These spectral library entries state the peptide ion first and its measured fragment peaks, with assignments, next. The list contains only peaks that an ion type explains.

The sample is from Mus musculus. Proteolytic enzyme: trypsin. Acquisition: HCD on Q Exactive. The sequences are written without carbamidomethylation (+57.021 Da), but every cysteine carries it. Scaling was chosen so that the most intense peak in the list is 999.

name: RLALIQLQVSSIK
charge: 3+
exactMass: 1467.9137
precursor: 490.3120
mz: [129.102, 130.086, 147.113, 199.180, 214.155, 227.174, 228.134, 242.150, 260.196, 284.201, 322.191, 341.227, 347.228, 404.773, 416.252, 426.318, 434.261, 442.762, 454.313, 533.329, 539.403, 567.397, 643.373, 644.359, 661.386, 667.464, 695.454, 774.471, 780.544, 808.544, 885.498]
intensity: [273, 56, 173, 32, 23, 25, 20, 118, 55, 84, 57, 122, 113, 19, 18, 202, 272, 73, 999, 319, 197, 609, 30, 173, 296, 32, 479, 358, 34, 44, 117]
annotation: ["y1-H2O+", "y1-NH3+", "y1+", "LI-CO internal", "IQ-CO internal", "LI internal", "QV internal", "IQ internal", "y2+", "b5++", "y6-H2O++", "b3+", "y3+", "b7++", "y4-H2O+", "a4+", "y4+", "y8-H2O++", "b4+", "y5+", "a5+", "b5+", "y6-H2O+", "y6-NH3+", "y6+", "a6+", "b6+", "y7+", "a7+", "b7+", "y8-NH3+"]
Assignment confidence: near certain, 99%

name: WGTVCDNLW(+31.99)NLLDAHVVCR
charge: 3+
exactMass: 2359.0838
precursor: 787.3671
mz: [175.119, 230.077, 244.108, 327.144, 333.119, 335.148, 335.677, 345.155, 371.196, 390.107, 426.211, 428.705, 434.217, 446.201, 485.249, 503.192, 533.288, 598.814, 670.347, 699.335, 707.854, 741.381, 764.393, 781.690, 821.412, 856.408, 870.414, 878.929, 950.430, 958.938, 969.492, 999.955, 1008.475, 1008.974, 1059.005, 1078.991, 1082.566, 1087.521, 1196.621, 1397.645, 1414.685, 1527.767]
intensity: [192, 54, 379, 280, 76, 303, 89, 528, 176, 244, 72, 73, 652, 58, 178, 87, 519, 72, 572, 79, 155, 726, 78, 52, 330, 999, 60, 287, 210, 589, 772, 63, 76, 151, 56, 67, 166, 203, 256, 61, 244, 144]
annotation: ["y1+", "DN internal", "b2+", "b3-H2O+", "W(+31.99)N internal", "y2+", "y5++", "b3+", "y6++", "CDN internal", "b4-H2O+", "y7++", "y3+", "NLW(+31.99) internal", "y8++", "CDNL internal", "y4+", "y10++", "y5+", "y11-NH3++", "y11++", "y6+", "y12++", "prec-NH3+++", "y13++", "y7+", "y14-NH3++", "y14++", "y15-NH3++", "y15++", "y8+", "y16-NH3++", "y16++", "y16++ isotope", "y17++", "y18-NH3++", "y9+", "y18++", "y10+", "y11-NH3+", "y11+", "y12+"]
Assignment confidence: very likely, 90%